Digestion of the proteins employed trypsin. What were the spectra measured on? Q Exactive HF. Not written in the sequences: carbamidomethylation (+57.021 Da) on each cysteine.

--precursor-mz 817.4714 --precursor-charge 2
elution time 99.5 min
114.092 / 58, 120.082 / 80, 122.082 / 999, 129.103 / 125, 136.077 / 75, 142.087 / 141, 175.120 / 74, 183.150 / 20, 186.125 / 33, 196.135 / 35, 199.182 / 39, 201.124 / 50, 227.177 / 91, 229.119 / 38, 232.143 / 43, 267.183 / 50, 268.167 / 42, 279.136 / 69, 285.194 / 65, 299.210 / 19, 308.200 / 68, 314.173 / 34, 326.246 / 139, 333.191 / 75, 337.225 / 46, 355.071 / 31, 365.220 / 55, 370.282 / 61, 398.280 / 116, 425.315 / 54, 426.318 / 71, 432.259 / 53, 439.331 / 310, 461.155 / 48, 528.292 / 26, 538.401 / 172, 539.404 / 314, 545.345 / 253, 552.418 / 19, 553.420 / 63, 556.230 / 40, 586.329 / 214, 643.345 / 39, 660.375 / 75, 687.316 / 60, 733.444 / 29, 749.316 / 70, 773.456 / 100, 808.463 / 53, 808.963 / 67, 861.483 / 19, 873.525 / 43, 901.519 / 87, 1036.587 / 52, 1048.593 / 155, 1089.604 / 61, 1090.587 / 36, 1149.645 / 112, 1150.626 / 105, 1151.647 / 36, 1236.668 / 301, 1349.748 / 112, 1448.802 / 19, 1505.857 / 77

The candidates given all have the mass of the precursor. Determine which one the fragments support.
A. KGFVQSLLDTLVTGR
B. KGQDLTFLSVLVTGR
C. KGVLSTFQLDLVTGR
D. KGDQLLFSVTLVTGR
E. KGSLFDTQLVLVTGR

C. Count the b and y ions that match: 10 for A, 10 for B, 18 for C, 9 for D and 9 for E.

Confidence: 99%
Matched peaks: 175.120 (y1), 232.143 (y2), 333.191 (y3), 432.259 (y4), 545.345 (y5), 660.375 (y6), 773.456 (y7), 901.519 (y8), 1048.593 (y9), 1149.645 (y10), 1236.668 (y11), 1349.748 (y12), 1505.857 (y14), 186.125 (b2), 285.194 (b3), 398.280 (b4), 861.483 (b8), 1089.604 (b10), 643.345 (y6-NH3), 267.183 (b3-H2O), 268.167 (b3-NH3), 370.282 (a4), 808.463 (p-H2O^2+), 808.963 (p-NH3^2+), 120.082 (Imm-F)